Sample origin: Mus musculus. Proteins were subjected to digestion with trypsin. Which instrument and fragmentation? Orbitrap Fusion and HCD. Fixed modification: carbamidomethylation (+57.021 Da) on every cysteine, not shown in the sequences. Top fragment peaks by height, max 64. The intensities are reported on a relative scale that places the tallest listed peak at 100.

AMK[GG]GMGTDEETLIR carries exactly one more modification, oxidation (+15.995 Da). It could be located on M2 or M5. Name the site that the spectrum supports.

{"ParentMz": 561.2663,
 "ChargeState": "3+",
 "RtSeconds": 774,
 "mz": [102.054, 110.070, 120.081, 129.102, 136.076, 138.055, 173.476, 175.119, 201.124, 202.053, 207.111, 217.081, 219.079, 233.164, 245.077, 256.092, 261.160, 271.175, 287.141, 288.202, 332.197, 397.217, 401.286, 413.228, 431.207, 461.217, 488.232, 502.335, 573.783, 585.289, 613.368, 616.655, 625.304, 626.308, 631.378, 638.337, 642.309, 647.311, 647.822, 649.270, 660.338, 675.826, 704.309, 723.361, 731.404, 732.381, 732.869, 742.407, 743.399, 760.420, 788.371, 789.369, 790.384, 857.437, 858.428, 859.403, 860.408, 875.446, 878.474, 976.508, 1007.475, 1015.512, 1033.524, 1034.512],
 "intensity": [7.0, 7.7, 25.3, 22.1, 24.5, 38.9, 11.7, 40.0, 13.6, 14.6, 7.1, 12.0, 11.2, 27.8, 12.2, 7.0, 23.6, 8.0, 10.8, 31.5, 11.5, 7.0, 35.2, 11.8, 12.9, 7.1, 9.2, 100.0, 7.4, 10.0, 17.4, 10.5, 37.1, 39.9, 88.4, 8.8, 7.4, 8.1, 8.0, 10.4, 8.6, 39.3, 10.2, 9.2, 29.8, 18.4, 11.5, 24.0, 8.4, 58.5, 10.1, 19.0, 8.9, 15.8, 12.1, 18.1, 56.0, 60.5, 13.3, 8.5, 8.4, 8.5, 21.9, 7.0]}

It is on M2, making the peptide AM[Oxidation]K[GG]GMGTDEETLIR. b2 at 219.079 and b3 at 461.217: consistent with M2, not with M5.

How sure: confident, 99%
Peak labels: y1 175.119 | y2 288.202 | y3 401.286 | y4 502.335 | y5 631.378 | y6 760.420 | y7 875.446 | y9 1033.524 | b2 219.079 | b3 461.217 | y2-NH3 271.175 | y5-H2O 613.368 | y6-H2O 742.407 | y6-NH3 743.399 | y7-H2O 857.437 | y9-H2O 1015.512 | y12-H2O 2+ 723.361 | b3-CH4SO 397.217 | int TD 217.081 | int DE 245.077 | int K[GG]GM 431.207 | int K[GG]GMG 488.232 | imm E 102.054